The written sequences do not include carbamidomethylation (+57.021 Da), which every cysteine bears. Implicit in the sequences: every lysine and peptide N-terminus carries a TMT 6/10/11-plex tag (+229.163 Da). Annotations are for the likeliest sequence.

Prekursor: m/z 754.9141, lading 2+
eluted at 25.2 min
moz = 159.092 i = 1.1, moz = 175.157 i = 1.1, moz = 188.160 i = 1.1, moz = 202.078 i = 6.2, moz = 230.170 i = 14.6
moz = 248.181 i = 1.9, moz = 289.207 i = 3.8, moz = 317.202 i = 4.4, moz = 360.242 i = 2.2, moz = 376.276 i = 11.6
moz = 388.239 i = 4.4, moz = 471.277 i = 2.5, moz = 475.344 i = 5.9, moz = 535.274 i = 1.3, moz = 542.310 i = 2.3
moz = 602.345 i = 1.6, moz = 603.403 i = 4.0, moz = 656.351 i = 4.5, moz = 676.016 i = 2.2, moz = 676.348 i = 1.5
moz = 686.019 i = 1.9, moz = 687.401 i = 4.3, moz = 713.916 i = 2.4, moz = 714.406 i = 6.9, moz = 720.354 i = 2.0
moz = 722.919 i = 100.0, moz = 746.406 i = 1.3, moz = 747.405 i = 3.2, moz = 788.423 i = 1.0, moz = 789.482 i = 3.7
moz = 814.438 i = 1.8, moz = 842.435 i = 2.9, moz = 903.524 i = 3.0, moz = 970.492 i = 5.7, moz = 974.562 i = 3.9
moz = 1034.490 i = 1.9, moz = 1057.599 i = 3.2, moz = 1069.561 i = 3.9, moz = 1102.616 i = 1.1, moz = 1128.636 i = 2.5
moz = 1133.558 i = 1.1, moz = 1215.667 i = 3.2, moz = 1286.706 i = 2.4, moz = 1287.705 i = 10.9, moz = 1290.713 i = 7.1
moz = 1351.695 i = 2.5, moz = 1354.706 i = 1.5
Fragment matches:
376.276 y1 +K
475.344 y2 +V
603.403 y3 +Q
789.482 y4 +W
903.524 y5 +N
974.562 y6 +A
317.202 b1 +S
388.239 b2 +A
535.274 b3 +M(ox)
720.354 b5 +AN
1034.490 b7 +WQ
1133.558 b8 +V
1057.599 y7-CH4SO
1128.636 y8-CH4SO
471.277 b3-CH4SO
542.310 b4-CH4SO
842.435 b6-CH4SO
970.492 b7-CH4SO
1069.561 b8-CH4SO
289.207 a1
360.242 a2
722.919 prec-CH4SO++
746.406 prec-NH3++
159.092 Imm-W
230.170 whole tag
Candidate peptides:
- SAM(ox)ANWQVK | probable, 90%
Mods: oxidation on M3
Calculated monoisotopic mass: 1507.8223 Da
Precursor mass error: -5.7 ppm
Backbone bonds with an ion: 8 of 8
Observed mass: 1507.814 Da
Residues whose order the peaks leave open: none

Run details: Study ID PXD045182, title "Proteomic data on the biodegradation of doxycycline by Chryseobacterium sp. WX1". Organism: Chryseobacterium sp. P567. Recorded for this sample: strain: WX1; material: cells; time: 24 h; medium: doxycycline degradation medium. The protease here was trypsin. The spectra come from Orbitrap Exploris 480, and fragmentation was by HCD.